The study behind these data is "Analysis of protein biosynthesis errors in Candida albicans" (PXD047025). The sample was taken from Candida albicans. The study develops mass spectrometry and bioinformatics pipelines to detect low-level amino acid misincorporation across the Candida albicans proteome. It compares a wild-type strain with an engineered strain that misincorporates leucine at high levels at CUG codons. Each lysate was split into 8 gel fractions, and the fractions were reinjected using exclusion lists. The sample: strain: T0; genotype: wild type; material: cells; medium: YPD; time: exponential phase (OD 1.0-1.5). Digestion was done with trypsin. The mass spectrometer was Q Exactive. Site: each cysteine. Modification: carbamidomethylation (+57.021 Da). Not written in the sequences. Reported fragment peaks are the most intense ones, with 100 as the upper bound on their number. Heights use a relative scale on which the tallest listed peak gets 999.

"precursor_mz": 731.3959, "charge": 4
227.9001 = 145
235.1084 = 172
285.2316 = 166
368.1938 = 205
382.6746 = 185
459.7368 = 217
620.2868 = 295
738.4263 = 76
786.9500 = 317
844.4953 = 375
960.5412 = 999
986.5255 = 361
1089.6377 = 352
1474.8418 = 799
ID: DFKDKANVDGFLVGGASLKPEFVDIIK [0.60]
Annotated peaks:
a(2): 235.1084
b(8)^2+: 459.7368
y(15)^2+: 786.9500
y(8): 960.5412